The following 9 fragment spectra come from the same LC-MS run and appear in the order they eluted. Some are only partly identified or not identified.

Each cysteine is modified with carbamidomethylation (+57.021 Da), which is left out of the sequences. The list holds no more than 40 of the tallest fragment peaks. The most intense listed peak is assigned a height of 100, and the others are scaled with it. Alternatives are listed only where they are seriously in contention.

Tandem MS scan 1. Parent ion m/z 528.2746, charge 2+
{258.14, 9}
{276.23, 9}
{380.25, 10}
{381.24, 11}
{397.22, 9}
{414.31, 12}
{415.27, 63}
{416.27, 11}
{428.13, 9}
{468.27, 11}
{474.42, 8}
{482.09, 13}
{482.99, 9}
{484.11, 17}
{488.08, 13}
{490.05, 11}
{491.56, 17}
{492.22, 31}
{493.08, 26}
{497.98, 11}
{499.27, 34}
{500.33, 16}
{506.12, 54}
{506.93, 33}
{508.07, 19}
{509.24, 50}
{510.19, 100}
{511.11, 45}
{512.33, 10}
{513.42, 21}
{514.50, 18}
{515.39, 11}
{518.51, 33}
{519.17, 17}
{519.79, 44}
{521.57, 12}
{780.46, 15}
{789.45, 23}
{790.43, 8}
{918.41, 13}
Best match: HEAISIEEK 40%
Precursor neutral mass: 1054.535 Da
Fragment annotation: 258.14 is y(2)-H2O, 276.23 is y(2), 518.51 is y(4), 519.17 is precursor-H2O 2+, 780.46 is b(7), 789.45 is y(7), 790.43 is y(7) M+1, 918.41 is y(8)

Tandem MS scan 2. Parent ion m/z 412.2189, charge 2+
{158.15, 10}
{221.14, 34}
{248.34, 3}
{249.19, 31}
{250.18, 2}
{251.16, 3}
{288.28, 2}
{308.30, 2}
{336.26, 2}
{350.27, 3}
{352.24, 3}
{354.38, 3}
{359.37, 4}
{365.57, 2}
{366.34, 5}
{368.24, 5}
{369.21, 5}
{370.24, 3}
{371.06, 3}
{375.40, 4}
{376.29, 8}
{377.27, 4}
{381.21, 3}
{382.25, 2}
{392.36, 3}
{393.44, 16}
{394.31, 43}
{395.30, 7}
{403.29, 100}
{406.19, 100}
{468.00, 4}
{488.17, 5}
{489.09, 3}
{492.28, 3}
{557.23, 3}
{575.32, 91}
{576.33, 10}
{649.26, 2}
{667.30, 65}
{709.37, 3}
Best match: TFSEAIR 95%
Modified residues: none
Explained intensity: 49%
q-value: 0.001
Precursor neutral mass: 822.423 Da
Fragment annotation: 158.15 is y(1)-NH3, 221.14 is a(2), 249.19 is b(2), 288.28 is y(2), 308.30 is a(3), 336.26 is b(3), 359.37 is y(3), 403.29 is precursor-H2O 2+, 488.17 is y(4), 575.32 is y(5), 576.33 is y(5) M+1, 649.26 is b(6)

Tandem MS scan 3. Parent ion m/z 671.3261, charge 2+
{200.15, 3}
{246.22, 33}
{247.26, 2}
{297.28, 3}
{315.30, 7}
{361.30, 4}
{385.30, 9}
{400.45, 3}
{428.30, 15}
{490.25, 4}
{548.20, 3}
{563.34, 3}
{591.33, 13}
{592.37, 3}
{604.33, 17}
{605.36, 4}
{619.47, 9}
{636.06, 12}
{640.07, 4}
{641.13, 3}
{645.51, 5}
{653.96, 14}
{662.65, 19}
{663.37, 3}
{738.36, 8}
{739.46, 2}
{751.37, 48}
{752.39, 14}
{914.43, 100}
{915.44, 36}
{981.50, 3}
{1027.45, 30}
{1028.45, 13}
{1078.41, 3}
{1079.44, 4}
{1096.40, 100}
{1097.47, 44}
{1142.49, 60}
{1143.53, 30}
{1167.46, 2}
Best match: AKDIYFNEDAR 99%
Modified residues: none
Explained intensity: 91%
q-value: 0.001
Precursor neutral mass: 1340.638 Da
Fragment annotation: 200.15 is b(2), 246.22 is y(2), 297.28 is b(3)-H2O, 315.30 is b(3), 361.30 is y(3), 428.30 is b(4), 490.25 is y(4), 591.33 is b(5), 592.37 is b(5) M+1, 604.33 is y(5), 605.36 is y(5) M+1, 636.06 is y(10) 2+, 662.65 is precursor-H2O 2+, 738.36 is b(6), 739.46 is b(6) M+1, 751.37 is y(6), 752.39 is y(6) M+1, 914.43 is y(7), 915.44 is y(7) M+1, 981.50 is b(8), 1027.45 is y(8), 1028.45 is y(8) M+1, 1078.41 is b(9)-H2O, 1079.44 is b(9)-NH3, 1096.40 is b(9), 1097.47 is b(9) M+1, 1142.49 is y(9), 1143.53 is y(9) M+1, 1167.46 is b(10)

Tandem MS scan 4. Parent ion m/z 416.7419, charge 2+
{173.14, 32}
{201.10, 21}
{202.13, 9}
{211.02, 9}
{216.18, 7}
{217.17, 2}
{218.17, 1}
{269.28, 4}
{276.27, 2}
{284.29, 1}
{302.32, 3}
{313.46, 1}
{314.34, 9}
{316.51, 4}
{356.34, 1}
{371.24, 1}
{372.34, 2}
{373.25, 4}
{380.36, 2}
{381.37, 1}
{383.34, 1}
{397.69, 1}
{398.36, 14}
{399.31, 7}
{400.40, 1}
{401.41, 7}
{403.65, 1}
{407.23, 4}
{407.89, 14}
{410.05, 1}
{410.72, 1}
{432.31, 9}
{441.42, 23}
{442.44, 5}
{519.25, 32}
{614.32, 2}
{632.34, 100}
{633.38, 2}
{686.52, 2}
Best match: SLLSGVEK 99%
Modified residues: none
Explained intensity: 65%
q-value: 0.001
Precursor neutral mass: 831.469 Da
Fragment annotation: 173.14 is a(2), 201.10 is b(2), 314.34 is b(3), 401.41 is b(4), 407.89 is precursor-H2O 2+, 432.31 is y(4), 519.25 is y(5), 632.34 is y(6), 633.38 is y(6) M+1

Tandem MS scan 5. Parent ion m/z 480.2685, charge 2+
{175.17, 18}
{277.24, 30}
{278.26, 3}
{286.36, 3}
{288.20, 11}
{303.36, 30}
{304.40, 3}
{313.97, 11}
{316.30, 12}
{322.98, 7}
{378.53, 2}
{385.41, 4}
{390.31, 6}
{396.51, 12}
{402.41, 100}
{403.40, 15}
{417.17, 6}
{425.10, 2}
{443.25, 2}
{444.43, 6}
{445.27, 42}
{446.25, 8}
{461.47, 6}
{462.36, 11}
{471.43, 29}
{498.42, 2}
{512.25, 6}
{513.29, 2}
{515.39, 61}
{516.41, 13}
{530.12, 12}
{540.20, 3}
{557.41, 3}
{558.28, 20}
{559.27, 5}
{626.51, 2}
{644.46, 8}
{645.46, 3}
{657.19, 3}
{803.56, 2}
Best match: (-17.03)-QGFEIVKR 99%
Modified residues: cyclisation to pyroglutamate on the N-terminus
Explained intensity: 80%
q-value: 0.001
Precursor neutral mass: 958.522 Da
Fragment annotation: 175.17 is y(1), 288.20 is a(3), 303.36 is y(2), 313.97 is y(5)-H2O 2+, 316.30 is b(3), 322.98 is y(5) 2+, 385.41 is y(3)-NH3, 396.51 is y(6) 2+, 402.41 is y(3), 403.40 is y(3) M+1, 417.17 is a(4), 445.27 is b(4), 446.25 is b(4) M+1, 471.43 is precursor-H2O 2+, 498.42 is y(4)-NH3, 515.39 is y(4), 516.41 is y(4) M+1, 558.28 is b(5), 559.27 is b(5) M+1, 626.51 is y(5)-H2O, 644.46 is y(5), 645.46 is y(5) M+1

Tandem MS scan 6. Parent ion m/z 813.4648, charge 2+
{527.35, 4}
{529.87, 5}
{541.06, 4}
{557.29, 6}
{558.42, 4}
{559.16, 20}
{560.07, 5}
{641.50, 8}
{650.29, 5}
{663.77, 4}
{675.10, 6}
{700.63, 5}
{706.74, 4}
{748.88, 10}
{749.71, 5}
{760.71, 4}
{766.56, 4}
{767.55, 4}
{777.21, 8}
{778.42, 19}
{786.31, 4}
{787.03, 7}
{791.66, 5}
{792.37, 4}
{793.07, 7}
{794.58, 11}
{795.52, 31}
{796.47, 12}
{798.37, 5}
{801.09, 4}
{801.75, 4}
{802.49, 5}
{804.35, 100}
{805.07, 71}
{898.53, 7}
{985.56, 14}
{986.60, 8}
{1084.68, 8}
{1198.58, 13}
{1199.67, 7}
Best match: EGLKNVSSGINPIGIK 99%
Modified residues: none
Explained intensity: 39%
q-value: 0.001
Precursor neutral mass: 1624.915 Da
Fragment annotation: 527.35 is y(5), 748.88 is y(15) 2+, 794.58 is y(8)-NH3, 798.37 is b(8)-NH3, 804.35 is precursor-H2O 2+, 898.53 is y(9), 985.56 is y(10) or b(10), 1084.68 is y(11), 1198.58 is y(12), 1199.67 is y(12) M+1

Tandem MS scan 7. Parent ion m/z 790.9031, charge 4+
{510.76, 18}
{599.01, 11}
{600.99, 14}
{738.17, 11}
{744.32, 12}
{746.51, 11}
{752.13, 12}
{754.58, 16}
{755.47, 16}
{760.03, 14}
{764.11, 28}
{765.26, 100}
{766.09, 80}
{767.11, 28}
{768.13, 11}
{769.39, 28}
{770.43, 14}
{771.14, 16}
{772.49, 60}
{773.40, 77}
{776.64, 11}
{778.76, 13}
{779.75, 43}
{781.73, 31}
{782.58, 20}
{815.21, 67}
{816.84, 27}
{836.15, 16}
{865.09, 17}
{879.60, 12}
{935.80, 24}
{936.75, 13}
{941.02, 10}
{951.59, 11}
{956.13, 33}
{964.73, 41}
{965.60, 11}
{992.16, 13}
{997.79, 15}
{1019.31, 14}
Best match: GLGLDLSIYDDAGNQVPLTEKEEELINKS 90%
Modified residues: none
Explained intensity: 19%
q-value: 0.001
Precursor neutral mass: 3159.583 Da
Fragment annotation: 769.39 is b(8), 770.43 is b(8) M+1, 815.21 is y(14) 2+, 865.09 is b(17) 2+ or y(23) 3+, 941.02 is y(25) 3+, 964.73 is y(17) 2+, 997.79 is y(27) 3+

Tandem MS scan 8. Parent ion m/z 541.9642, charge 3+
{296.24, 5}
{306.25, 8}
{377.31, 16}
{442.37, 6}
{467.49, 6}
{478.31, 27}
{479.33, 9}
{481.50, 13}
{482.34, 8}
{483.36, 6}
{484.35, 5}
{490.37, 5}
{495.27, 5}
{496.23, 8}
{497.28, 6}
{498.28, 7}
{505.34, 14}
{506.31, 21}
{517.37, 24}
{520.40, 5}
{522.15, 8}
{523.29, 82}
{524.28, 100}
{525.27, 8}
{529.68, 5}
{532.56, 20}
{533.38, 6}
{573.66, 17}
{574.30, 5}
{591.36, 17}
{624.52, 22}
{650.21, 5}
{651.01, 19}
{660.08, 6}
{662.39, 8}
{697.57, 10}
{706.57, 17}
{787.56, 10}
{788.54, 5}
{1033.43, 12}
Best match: VLLSSIEGYAITAMR 99%
Modified residues: none
Explained intensity: 37%
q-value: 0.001
Precursor neutral mass: 1622.871 Da
Fragment annotation: 296.24 is y(5) 2+, 306.25 is y(2), 377.31 is y(3), 478.31 is y(4), 479.33 is y(4) M+1, 506.31 is y(9) 2+, 517.37 is b(10) 2+, 574.30 is y(5)-NH3, 591.36 is y(5), 624.52 is b(12) 2+, 651.01 is b(13)-H2O 2+, 660.08 is b(13) 2+, 662.39 is y(6), 697.57 is y(13)-H2O 2+, 706.57 is y(13) 2+

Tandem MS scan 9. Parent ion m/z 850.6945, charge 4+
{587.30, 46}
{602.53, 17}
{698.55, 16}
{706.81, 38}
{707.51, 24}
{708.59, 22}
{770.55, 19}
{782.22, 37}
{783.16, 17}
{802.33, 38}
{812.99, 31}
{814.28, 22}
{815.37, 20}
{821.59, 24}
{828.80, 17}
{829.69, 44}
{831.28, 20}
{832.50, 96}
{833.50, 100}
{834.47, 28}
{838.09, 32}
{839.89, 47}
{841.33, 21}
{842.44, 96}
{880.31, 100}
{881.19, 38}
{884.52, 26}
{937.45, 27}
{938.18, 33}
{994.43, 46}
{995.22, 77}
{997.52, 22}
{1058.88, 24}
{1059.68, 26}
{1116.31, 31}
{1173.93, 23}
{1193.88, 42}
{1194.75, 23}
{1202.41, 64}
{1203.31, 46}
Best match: NGEKVEINIGDNENDPVFVIPDILPHLDRK 90%
Modified residues: none
Explained intensity: 33%
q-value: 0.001
Precursor neutral mass: 3398.749 Da
Fragment annotation: 587.30 is y(15) 3+, 602.53 is y(10) 2+, 706.81 is b(13) 2+ or y(18) 3+, 770.55 is b(7), 821.59 is b(15) 2+, 880.31 is y(15) 2+, 884.52 is b(8), 937.45 is y(16) 2+, 994.43 is y(17) 2+, 997.52 is b(9), 1058.88 is y(18) 2+, 1116.31 is y(19) 2+, 1173.93 is y(20) 2+, 1202.41 is y(21) 2+

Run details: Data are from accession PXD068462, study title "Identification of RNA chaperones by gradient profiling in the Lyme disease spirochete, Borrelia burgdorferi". Origin (species): Borreliella burgdorferi. Gradient profiling of Borrelia burgdorferi lysate on a glycerol gradient to find RNA-binding proteins that co-sediment with small RNAs and nascent mRNAs. Proteins in each gradient fraction of one lysate were identified by label-free LC-MS/MS; candidate proteins were then tested for RNA chaperone activity in vitro. Cell lysate separated on 10-40% glycerol gradient into 20 fractions; filter-aided SDS/urea digestion with trypsin, C18 desalting; nanoAcquity BEH C18 nanoLC, LTQ Orbitrap Velos, top-10 data-dependent CID, label-free. Sample conditions: run type: fraction series; strain: B31-5A4; material: cell lysate; medium: BSK-II medium; extract: glycerol gradient 10-40% fraction; fraction: fraction 7. Protease: trypsin. Data were collected with CID fragmentation on LTQ Orbitrap Velos. MS2 resolution: low (0.5 m/z tolerance).